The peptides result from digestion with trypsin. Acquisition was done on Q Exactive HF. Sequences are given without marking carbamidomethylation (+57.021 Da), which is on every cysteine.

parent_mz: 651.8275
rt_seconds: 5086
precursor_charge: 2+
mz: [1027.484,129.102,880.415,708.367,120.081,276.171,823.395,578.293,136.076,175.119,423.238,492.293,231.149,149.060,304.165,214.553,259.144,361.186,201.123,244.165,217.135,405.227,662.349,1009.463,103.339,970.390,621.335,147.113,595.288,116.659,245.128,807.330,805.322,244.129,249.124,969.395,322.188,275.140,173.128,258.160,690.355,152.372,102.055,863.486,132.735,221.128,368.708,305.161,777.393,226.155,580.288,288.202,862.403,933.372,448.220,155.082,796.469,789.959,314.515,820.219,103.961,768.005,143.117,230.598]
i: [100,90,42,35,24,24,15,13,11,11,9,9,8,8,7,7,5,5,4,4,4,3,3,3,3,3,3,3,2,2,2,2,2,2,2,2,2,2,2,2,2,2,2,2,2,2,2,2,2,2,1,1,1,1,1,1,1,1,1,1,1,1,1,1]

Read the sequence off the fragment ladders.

The precursor at m/z 651.8275, charge 2+, has a neutral mass of 1301.640 Da.

Stepping through the y ions from the C-terminus, beginning from water plus a proton (19.018):
y1 175.119: +156.101 = R
y2 322.188: +147.069 = F
y4 492.293: +170.105 = a gap (could be A + V, or G + L/I, in either order)
y5 621.335: +129.042 = E
y6 708.367: +87.032 = S
y7 823.395: +115.028 = perhaps D
y8 880.415: +57.020 = G
y9 1027.484: +147.069 = F
Remainder from the last y ion to MH+: 275.16 = a gap (could be F + K, in either order)

b series, N-terminal end first, starting from the mass of a proton (1.007):
b2 276.171: +275.164 = a gap (could be F + K, in either order)
b3 423.238: +147.067 = F
b5 595.288: +172.050 = a gap (could be D + G, in either order)

These singly charged ions give only part of the sequence: (275.164 Da)FG(115.028 Da)SE(170.105 Da)FR.

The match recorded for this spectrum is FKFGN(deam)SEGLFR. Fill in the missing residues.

- FK: calculated 275.163, observed 275.164
- N(deam): calculated 115.027, observed 115.028
- GL: calculated 170.106, observed 170.105
Total: 1301.640 Da calculated, 1301.640 Da from the precursor.

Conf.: very strong, 99%
Peak labels: 1027.48 (y9) | 880.42 (y8) | 708.37 (y6) | 120.08 (imm. F) | 276.17 (b2) | 823.40 (y7) | 578.29 (y10++) | 175.12 (y1) | 423.24 (b3) | 492.29 (y4) | 259.14 (b2-NH3) | 405.23 (b3-H2O) | 621.34 (y5) | 595.29 (b5) | 322.19 (y2) | 258.16 (b2-H2O) | 690.36 (y6-H2O) | 102.06 (imm. E) | 305.16 (y2-NH3) | 862.40 (y8-H2O) | 448.22 (int. KFGN(deam))